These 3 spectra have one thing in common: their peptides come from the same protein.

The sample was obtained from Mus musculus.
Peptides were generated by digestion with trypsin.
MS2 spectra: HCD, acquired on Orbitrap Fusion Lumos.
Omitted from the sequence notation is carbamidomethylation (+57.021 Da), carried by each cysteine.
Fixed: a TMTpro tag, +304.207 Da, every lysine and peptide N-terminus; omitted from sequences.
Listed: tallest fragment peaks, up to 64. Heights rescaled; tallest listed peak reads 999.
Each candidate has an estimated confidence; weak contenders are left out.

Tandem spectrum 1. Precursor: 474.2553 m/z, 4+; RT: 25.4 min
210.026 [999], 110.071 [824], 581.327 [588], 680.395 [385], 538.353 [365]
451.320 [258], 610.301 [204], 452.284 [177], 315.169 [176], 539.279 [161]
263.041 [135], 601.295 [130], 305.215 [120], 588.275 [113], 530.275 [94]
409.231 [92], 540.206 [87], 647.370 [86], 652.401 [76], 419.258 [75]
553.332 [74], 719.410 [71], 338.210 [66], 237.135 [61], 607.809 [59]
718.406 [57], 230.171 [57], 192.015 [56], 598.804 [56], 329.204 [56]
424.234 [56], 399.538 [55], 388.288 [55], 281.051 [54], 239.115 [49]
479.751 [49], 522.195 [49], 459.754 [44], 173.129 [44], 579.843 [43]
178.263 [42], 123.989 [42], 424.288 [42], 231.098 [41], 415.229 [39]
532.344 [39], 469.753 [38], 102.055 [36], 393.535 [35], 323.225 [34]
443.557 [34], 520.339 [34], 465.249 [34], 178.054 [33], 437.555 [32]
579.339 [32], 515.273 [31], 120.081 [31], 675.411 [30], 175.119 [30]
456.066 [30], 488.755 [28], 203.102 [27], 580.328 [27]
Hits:
#1 FEVHTEGDHSK	secure
Matched peaks: 102.06 (imm E); 110.07 (imm H); 120.08 (imm F); 203.10 (int(TE-CO)); 231.10 (int(TE)); 237.14 (int(VH)); 239.12 (int(HT)); 305.22 (tag ion); 329.20 (y3-H2O++); 338.21 (y3++); 409.23 (b4++); 415.23 (y5-H2O++); 424.23 (y5++); 424.29 (a1); 451.32 (y1); 452.28 (b1); 459.75 (b5++); 469.75 (parent-H2O++++); 479.75 (y6-H2O++); 488.76 (y6++); 515.27 (b6-H2O++); 520.34 (y2-H2O); 530.28 (y7-H2O++); 538.35 (y2); 539.28 (y7++); 553.33 (a2); 581.33 (b2); 598.80 (y8-H2O++); 601.30 (b8-H2O++); 607.81 (y8++); 610.30 (b8++); 652.40 (a3); 675.41 (y3); 680.40 (b3)

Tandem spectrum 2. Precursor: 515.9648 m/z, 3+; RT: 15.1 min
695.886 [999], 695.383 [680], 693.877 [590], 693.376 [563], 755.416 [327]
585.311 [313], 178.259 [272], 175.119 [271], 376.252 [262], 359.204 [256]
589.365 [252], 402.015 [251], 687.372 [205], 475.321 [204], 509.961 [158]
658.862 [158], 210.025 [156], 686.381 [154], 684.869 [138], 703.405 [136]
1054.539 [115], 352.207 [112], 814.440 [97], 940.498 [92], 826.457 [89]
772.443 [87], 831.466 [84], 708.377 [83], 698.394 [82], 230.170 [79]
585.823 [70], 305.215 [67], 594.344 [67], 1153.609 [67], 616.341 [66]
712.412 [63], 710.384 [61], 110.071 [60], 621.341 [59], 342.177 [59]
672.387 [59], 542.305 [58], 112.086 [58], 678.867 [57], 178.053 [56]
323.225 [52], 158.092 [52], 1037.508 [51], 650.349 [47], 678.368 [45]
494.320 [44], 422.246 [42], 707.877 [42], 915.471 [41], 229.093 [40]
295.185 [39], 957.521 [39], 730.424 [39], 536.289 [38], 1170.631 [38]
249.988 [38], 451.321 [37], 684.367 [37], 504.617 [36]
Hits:
#1 AVNNAGISRPSR	secure
Matched peaks: 112.09 (imm R-NH3); 158.09 (y1-NH3); 175.12 (y1); 305.22 (tag ion); 342.18 (y3-NH3); 359.20 (y3); 376.25 (b1); 422.25 (y8++); 475.32 (b2); 509.96 (parent-H2O+++); 536.29 (y10++); 585.31 (y5-NH3); 585.82 (y11++); 589.37 (b3); 594.34 (b9++); 686.38 (b11++); 698.39 (y6-NH3); 703.41 (b4); 755.42 (y7-NH3); 772.44 (y7); 814.44 (b6-NH3); 826.46 (y8-NH3); 831.47 (b6); 940.50 (y9-NH3); 957.52 (y9); 1054.54 (y10-NH3); 1153.61 (y11-NH3); 1170.63 (y11)

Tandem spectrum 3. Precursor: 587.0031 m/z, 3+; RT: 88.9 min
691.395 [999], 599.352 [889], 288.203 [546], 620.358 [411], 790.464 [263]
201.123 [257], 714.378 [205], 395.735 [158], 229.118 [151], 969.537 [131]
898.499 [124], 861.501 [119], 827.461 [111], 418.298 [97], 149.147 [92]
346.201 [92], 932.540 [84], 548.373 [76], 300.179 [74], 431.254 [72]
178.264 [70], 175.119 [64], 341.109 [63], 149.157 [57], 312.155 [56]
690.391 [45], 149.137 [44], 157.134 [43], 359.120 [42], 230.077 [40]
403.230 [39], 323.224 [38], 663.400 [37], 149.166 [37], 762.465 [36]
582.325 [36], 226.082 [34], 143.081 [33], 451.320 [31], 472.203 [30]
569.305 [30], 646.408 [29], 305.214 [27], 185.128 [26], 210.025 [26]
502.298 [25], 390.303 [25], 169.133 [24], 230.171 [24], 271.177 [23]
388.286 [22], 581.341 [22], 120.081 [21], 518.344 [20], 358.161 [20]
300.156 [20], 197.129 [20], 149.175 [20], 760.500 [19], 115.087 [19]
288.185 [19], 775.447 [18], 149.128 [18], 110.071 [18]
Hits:
#1 ISDAVAALDPVDLR	secure
Matched peaks: 115.09 (int(AA-CO)); 143.08 (int(AA)); 157.13 (int(AL-CO)); 169.13 (int(PV-CO)); 175.12 (y1); 185.13 (int(AL)); 197.13 (int(PV)); 201.12 (int(LD-CO)); 229.12 (int(LD)); 271.18 (y2-NH3); 288.20 (y2); 300.16 (int(ALD)); 300.18 (y5++); 305.21 (tag ion); 312.16 (int(DPV)); 390.30 (a1); 403.23 (y3); 418.30 (b1); 502.30 (y4); 581.34 (y5-H2O); 582.33 (y5-NH3); 599.35 (y5); 620.36 (b3); 663.40 (a4); 691.40 (b4); 714.38 (y6); 762.47 (a5); 790.46 (b5); 827.46 (y7); 861.50 (b6); 898.50 (y8); 932.54 (b7); 969.54 (y9)

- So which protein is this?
  Myomesin 2 (Myom2, Q14BI5).

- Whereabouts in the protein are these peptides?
  AVNNAGISRPSR (459-470), ISDAVAALDPVDLR (471-484), FEVHTEGDHSK (956-966).

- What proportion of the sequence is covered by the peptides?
  Residues covered: 37; residues in the protein: 1463; coverage: 3%.